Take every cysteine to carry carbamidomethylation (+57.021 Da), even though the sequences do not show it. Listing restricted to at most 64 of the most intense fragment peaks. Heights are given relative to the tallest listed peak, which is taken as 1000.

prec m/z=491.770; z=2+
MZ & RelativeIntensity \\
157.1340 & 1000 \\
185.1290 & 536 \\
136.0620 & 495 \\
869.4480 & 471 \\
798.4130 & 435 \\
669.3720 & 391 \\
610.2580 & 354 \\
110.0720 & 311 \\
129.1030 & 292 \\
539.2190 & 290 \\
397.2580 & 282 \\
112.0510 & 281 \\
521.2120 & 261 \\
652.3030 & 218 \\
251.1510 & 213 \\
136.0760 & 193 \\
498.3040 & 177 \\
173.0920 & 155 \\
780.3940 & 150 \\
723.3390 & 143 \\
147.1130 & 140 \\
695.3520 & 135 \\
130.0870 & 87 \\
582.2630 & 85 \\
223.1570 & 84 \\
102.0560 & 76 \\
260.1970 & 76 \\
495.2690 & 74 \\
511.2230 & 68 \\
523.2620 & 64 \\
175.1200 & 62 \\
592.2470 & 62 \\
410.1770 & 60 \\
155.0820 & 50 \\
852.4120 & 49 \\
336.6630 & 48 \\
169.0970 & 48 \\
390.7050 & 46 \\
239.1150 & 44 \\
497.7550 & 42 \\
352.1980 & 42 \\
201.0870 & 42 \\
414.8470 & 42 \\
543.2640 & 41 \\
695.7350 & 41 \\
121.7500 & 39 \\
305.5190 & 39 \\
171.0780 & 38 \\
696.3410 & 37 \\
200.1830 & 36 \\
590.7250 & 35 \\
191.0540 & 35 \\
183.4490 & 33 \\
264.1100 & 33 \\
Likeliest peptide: IAEGNTHIK
Chance of being right: 99%
Modifications: none | Chemical formula: C42H71N13O14 | Calculated mass: 981.5243 Da | Matched intensity: 63% | Backbone bonds with an ion: 7 of 8 | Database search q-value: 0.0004 | Protein match: Chaperone dnaK (NCU00692, Q7SHW2) | Protein's organism: Neurospora crassa | Residues the ladder does not order: G4-N5
Annotation: 157.1340: a2, 185.1290: b2, 869.4480: y8, 798.4130: y7, 669.3720: y6, 110.0720: immonium H, 129.1030: y1-H2O, 397.2580: y3, 251.1510: internal-HI, 498.3040: y4, 173.0920: internal-AE-CO, 780.3940: y7-H2O, 723.3390: b7, 147.1130: y1, 695.3520: a7, 130.0870: y1-NH3, 223.1570: internal-HI-CO, 102.0560: immonium E, 260.1970: y2, 410.1770: internal-GNTH, 390.7050: y7-H2O^2, 239.1150: internal-TH, 352.1980: internal-THI, 201.0870: internal-AE

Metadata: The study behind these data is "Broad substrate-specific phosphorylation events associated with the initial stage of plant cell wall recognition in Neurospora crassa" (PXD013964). The sample was prepared from Neurospora crassa. Recorded for this sample: strain: FGSC 2489; genotype: wild type; medium: Vogel's salts, pre-grown on 2% sucrose; treatment: cellobiose; dose: 0.5%; time: 2 minute. The proteins underwent trypsin digestion. Recorded on Q Exactive.